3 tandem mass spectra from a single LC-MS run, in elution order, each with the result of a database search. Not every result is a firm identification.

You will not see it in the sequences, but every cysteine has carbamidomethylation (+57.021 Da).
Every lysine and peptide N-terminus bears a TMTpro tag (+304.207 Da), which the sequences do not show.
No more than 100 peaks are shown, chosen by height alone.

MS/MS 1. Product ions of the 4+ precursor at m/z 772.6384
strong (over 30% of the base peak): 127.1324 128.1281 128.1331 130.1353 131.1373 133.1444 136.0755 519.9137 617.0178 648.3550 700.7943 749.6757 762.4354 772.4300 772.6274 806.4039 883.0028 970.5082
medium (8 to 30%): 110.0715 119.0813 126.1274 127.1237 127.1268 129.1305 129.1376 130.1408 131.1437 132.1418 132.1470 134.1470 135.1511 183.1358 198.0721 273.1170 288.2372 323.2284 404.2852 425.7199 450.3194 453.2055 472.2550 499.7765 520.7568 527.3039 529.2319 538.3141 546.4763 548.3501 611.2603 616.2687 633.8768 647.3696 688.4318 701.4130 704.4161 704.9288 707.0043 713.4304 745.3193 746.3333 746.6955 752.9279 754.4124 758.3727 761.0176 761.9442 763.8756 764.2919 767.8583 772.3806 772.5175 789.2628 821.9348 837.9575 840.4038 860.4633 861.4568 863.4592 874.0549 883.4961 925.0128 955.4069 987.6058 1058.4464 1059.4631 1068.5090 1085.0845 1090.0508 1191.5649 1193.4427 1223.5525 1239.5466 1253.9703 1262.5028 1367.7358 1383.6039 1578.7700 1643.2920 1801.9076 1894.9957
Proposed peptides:
- VEDVDKLDQ(+0.98)RGYNAQEYYDR with an M+2 precursor	probable, 85%
Chemical formula: C122[13C]14H207N31[15N]4O46; Theoretical neutral mass: 3084.5286 Da
Peak assignments: tag reporter 131.14 | tag reporter 128.13 | tag reporter 127.13 | b3 648.36 | immonium Y 136.08 | tag reporter 130.14 | tag reporter 133.14 | tag reporter 128.13 | b7^2 704.42 | tag reporter 130.14 | tag reporter 127.12 | b8-18^2 752.93 | tag reporter 132.14 | y5 745.32 | tag reporter 132.15 | tag reporter 126.13 | y9^2 611.26 | tag reporter 131.14 | y8 1058.45 | tag reporter 129.13 | tag reporter 127.13 | tag reporter 135.15 | tag reporter 134.15 | tag reporter 129.14 | b8^2 761.94 | y2-17 273.12 | b1 404.29 | y3 453.21 | y4 616.27

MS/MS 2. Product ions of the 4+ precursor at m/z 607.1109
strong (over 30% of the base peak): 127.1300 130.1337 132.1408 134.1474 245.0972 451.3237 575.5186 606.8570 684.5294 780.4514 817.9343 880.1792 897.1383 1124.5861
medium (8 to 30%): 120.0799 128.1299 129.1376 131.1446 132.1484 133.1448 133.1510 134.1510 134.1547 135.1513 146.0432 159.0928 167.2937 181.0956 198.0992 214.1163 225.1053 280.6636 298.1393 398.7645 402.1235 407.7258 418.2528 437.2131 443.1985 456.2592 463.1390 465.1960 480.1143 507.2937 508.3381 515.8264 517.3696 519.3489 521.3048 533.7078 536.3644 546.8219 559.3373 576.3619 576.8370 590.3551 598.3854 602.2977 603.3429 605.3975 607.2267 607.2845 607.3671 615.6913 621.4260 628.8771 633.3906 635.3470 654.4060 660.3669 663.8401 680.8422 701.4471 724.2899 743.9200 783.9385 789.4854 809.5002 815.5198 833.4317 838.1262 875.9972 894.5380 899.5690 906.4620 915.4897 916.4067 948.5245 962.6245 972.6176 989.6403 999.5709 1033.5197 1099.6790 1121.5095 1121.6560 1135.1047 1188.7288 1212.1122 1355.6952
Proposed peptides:
- GISAFLVPM(+15.99)PTPGLTLGK with an M+2 precursor	uncertain, 40%
- GISAFLVPMPTP(+15.99)GLTLGK with an M+2 precursor	outside chance, 20%
- GISAFLVP(+15.99)MPTPGLTLGK with an M+2 precursor	outside chance, 10%
- GISAFLVPMP(+15.99)TPGLTLGK with an M+2 precursor	outside chance, 10%
Peak assignments (top candidate): y1 451.32 | tag reporter 134.15 | b5 780.45 | tag reporter 130.13 | tag reporter 127.13 | tag reporter 132.14 | y2 508.34 | tag reporter 131.14 | tag reporter 135.15 | y7 989.64 | tag reporter 134.15 | b4 633.39 | immonium F 120.08 | tag reporter 133.15 | tag reporter 129.14 | y7-17 972.62 | a4 605.40 | y3 621.43 | tag reporter 128.13 | tag reporter 132.15 | tag reporter 133.14 | tag reporter 134.15

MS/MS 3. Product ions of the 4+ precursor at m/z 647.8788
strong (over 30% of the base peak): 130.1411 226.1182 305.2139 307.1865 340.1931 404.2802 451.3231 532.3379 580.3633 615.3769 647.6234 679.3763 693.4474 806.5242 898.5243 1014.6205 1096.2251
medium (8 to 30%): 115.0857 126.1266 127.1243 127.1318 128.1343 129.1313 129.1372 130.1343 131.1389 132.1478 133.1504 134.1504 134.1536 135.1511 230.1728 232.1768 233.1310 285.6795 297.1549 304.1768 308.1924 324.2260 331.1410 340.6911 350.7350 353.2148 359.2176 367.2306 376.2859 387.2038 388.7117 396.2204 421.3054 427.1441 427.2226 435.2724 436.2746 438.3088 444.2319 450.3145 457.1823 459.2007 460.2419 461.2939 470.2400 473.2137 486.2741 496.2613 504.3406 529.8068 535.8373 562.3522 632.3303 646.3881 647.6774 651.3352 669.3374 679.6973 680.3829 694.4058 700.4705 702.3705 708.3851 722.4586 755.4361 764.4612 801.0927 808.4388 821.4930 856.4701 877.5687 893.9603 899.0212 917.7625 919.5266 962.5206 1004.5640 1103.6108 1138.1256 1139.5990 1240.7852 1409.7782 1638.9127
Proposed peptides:
- VQM(+15.99)LPQAVCLLHALLEK with an M+1 precursor	secure, 99%
Chemical formula: C104[13C]14H201N25[15N]4O30S2; Theoretical neutral mass: 2586.4887 Da; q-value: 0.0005
Peak assignments: b3 679.38 | b2 532.34 | y1 451.32 | y4 806.52 | y13^2 898.52 | b1 404.28 | precursor^4 647.62 | y2 580.36 | tag reporter 130.14 | cleaved tag 305.21 | b3-64 615.38 | y6 1014.62 | y3 693.45 | b3 M+1 680.38 | tag reporter 129.14 | y5 877.57 | internal PQAVCL 669.34 | tag reporter 127.12 | internal QAVC 459.20 | tag reporter 130.13 | tag reporter 131.14 | tag reporter 129.13 | tag reporter 132.15 | internal PQA 297.15 | tag reporter 133.15 | tag reporter 128.13 | tag reporter 126.13 | y13^2 M+1 899.02 | b15^2 1004.56 | a1 376.29 | a2 504.34 | internal AVC 331.14 | internal CLL 387.20 | tag reporter 135.15 | y8 1240.79 | tag reporter 134.15 | tag reporter 134.15 | internal VCLL 486.27 | y2-18 562.35 | internal PQAV 396.22 | tag reporter 127.13

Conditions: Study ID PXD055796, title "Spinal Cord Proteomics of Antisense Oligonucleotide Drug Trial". This one is from Homo sapiens. The sample: run type: fraction series; material: spinal cord tissue; extract: high-pH reversed-phase peptide fraction; fraction: 49. Digestion: trypsin. Acquired on Orbitrap Astral with HCD.